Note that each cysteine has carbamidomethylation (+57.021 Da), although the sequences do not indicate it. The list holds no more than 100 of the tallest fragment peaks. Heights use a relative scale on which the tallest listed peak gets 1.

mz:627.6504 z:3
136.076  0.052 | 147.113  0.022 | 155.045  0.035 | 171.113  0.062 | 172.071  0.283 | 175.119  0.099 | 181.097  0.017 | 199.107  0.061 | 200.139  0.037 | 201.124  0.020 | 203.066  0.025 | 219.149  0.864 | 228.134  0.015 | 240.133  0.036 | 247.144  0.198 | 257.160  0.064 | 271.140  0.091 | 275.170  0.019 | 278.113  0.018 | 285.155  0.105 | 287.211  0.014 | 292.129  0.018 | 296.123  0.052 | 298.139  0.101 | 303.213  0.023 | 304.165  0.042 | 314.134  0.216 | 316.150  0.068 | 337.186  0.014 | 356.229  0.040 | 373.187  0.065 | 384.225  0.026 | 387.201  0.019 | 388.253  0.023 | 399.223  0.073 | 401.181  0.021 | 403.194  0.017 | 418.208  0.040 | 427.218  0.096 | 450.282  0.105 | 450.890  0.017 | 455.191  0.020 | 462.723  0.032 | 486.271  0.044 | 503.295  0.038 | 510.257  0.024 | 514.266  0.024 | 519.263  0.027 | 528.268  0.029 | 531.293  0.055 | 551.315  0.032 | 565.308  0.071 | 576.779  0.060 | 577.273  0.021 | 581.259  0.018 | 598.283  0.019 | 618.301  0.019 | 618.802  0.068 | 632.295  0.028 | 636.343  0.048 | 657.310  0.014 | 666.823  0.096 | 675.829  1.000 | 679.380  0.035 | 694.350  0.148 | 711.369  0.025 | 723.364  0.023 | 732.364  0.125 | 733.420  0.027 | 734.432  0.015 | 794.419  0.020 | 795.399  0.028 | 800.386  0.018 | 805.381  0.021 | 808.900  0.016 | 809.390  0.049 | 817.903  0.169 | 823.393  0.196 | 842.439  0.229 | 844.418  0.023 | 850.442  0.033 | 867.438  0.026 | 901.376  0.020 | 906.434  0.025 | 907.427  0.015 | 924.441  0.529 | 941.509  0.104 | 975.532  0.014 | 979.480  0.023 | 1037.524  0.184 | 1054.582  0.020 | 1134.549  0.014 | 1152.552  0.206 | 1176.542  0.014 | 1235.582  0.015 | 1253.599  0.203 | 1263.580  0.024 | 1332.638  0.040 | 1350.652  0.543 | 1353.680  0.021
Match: FVGNLPTDITEEDFKR
Conf.: 0.99
Competing matches: n/a
Modifications: none | Elemental formula: C84H129N21O28 | Calculated mass: 1879.9316 Da | Explained intensity: 79% | Cleavages seen: 15 of 15 | Protein: Paraspeckle component 1 (PSPC1, Q8WXF1) | Position in protein: 85-100 | Species: Homo sapiens | Order not shown by the fragments: none
Peak annotations:
171.113  int. PT-CO
172.071  int. GN
175.119  y1
181.097  int. PT-H2O
199.107  int. PT
200.139  int. NL-CO
219.149  a2
228.134  int. NL
247.144  b2
271.140  int. VGN
285.155  int. GNL
296.123  int. PTD-H2O
303.213  y2
304.165  b3
314.134  int. PTD
384.225  int. VGNL
401.181  b4-NH3
403.194  y6-H2O(2+)
418.208  b4
427.218  int. LPTD
450.282  y3
462.723  y7(2+)
503.295  a5
510.257  y8-H2O(2+)
514.266  b5-NH3
519.263  y8(2+)
528.268  int. PTDIT
531.293  b5
565.308  y4
576.779  y9(2+)
618.301  y10-H2O(2+)
657.310  int. PTDITE
666.823  y11-H2O(2+)
675.829  y11(2+)
694.350  y5
723.364  y12-H2O(2+)
732.364  y12(2+)
805.381  y6-H2O
808.900  y14-H2O(2+)
809.390  y14-NH3(2+)
817.903  y14(2+)
823.393  y6
844.418  b8
867.438  y15(2+)
906.434  y7-H2O
924.441  y7
1037.524  y8
1134.549  y9-H2O
1152.552  y9
1235.582  y10-H2O
1253.599  y10
1332.638  y11-H2O
1350.652  y11

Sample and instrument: The origin of the sample is Homo sapiens. The sample: run type: fraction series; strain: Hep3B; material: cells; health: hepatocellular carcinoma; method: Q Exactive, data-dependent LC-MS/MS; fraction: fraction 6. Fragmentation | HCD.